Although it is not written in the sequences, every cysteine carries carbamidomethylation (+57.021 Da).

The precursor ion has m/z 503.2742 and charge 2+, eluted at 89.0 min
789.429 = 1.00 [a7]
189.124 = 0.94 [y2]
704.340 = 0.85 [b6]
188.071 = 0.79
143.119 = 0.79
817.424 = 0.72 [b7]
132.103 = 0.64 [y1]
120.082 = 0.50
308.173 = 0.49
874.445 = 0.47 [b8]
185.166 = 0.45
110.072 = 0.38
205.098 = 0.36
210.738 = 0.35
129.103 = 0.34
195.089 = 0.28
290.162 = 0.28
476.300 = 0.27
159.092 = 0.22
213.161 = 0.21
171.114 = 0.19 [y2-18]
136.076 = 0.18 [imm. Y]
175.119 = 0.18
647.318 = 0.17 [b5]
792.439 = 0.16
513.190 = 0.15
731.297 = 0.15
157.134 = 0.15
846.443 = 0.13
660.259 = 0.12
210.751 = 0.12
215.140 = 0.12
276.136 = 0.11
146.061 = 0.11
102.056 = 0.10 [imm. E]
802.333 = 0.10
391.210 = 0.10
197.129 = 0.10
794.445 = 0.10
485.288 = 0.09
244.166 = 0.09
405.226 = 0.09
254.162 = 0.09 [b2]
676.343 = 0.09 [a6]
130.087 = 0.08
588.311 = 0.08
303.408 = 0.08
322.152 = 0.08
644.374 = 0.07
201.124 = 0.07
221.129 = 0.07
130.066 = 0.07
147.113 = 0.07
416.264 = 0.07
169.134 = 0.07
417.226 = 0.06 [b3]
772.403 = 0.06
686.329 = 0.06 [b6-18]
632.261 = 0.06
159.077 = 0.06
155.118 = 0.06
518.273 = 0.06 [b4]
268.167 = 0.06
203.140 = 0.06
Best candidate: RPYTEGLGL
Chance of being right: 0.99
Not ruled out: none close
Calculated monoisotopic mass: 1004.5291 Da | Precursor error: +4.7 ppm | Bonds covered: 7 of 8 | Taxon: Drosophila melanogaster | Termini: one end was not made by the enzyme | Order not shown by the fragments: R1-P2

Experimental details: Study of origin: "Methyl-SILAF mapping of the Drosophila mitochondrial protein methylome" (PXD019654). Organism of origin: Drosophila melanogaster. The study maps mitochondrial protein methylation in Drosophila larvae using stable isotope labelling of amino acids in flies (methyl-SILAF) on holidic food. These runs appear to test whether folate species contribute methyl groups to proteins: larvae were fed heavy-labelled serine and total lysates were compared with a background run. Protease for the digest: trypsin. Fragment ions were generated by HCD.